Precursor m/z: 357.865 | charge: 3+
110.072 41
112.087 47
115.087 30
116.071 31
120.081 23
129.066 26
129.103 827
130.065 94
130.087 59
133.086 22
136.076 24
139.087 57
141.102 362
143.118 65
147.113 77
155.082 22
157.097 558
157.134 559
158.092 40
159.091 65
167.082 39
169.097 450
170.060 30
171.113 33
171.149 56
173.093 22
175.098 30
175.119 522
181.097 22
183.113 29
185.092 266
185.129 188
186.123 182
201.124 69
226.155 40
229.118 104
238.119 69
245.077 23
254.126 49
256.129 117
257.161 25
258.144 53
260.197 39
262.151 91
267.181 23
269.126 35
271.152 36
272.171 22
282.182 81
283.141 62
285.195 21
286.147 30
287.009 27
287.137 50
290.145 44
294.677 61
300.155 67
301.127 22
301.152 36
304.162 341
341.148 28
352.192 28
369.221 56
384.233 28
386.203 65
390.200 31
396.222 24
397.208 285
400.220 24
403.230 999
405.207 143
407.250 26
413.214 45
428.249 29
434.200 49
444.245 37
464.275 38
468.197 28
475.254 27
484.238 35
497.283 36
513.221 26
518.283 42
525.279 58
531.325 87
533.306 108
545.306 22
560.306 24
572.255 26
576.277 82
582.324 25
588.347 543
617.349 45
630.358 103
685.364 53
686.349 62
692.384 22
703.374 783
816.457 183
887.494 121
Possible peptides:
* SPALDGKVER: confident
Modifications: none
Elemental formula: C45H78N14O16
Cleavages seen: 8 of 9
Precursor neutral mass: 1070.573 Da
Residues whose order the peaks leave open: S1-P2
Annotated peaks: 403.230 -> y3; 703.374 -> y6; 157.134 -> AL-CO internal; 157.097 -> a2; 588.347 -> y5; 175.119 -> y1; 169.097 -> PA internal; 141.102 -> PA-CO internal; 304.162 -> y2; 397.208 -> PALD internal; 185.092 -> b2; 185.129 -> AL internal; 816.457 -> y7; 186.123 -> GK internal; 887.494 -> y8; 256.129 -> b3; 229.118 -> LD internal; 531.325 -> y4; 282.182 -> PAL internal; 238.119 -> b3-H2O; 201.124 -> LD-CO internal; 300.155 -> ALD internal; 386.203 -> y3-NH3; 686.349 -> y6-NH3; 294.677 -> y5 2+; 685.364 -> y6-H2O; 287.137 -> y2-NH3; 112.087 -> immonium R-NH3; 158.092 -> y1-NH3; 167.082 -> b2-H2O; 301.152 -> DGK internal; 484.238 -> b5; 352.192 -> y6 2+; 582.324 -> PALDGK internal; 257.161 -> y4-H2O 2+; 400.220 -> y7-NH3 2+; 285.195 -> GKV internal
Probably co-isolated: NRWDETPKTER/4 at m/z 358.68, with 271.152 -> b2; 405.207 -> y3; 533.306 -> y4; 572.255 -> b4; 630.358 -> y5

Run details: Sample: Homo sapiens. Conditions of this sample: strain: HEK293T; material: cells; method: Q Exactive, data-dependent MS/MS. Enzymatic digestion was performed using trypsin. Fragmentation = HCD.